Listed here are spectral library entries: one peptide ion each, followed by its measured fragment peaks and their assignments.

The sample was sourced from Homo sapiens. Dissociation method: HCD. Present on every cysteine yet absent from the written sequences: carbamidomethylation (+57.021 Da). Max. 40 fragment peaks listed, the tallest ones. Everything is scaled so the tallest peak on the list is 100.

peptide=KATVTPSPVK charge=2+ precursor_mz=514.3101
101.107 [5.3][a1] 110.071 [13.2] 129.102 [100.0][y1-H2O] 130.086 [17.3][y1-NH3] 136.075 [26.3]
137.116 [4.2] 147.112 [25.4][y1] 155.117 [7.0] 169.132 [4.1] 182.128 [4.8][b2-H2O]
183.112 [7.8][b2-NH3] 185.127 [8.2] 200.139 [17.0][b2] 221.091 [3.7] 246.180 [4.5][y2]
261.128 [3.7] 301.186 [5.1][b3] 343.232 [20.7][y3] 400.254 [4.3][b4] 430.269 [4.0][y4]
457.752 [8.2] 483.292 [4.7][b5-H2O] 496.789 [5.9] 500.267 [4.4] 501.304 [5.1][b5]
505.303 [22.0][precursor-H2O²⁺] 505.799 [23.3][precursor-NH3²⁺] 527.317 [29.2][y5] 628.364 [24.2][y6] 658.336 [15.1]
667.375 [13.4][b7-H2O] 685.385 [16.5][b7] 727.430 [14.9][y7] 752.365 [4.6] 798.398 [5.3]
810.470 [4.4][y8-H2O] 828.479 [58.1][y8] 862.389 [5.1] 881.506 [16.4][b9] 899.515 [50.8][y9]
Certainty: 99%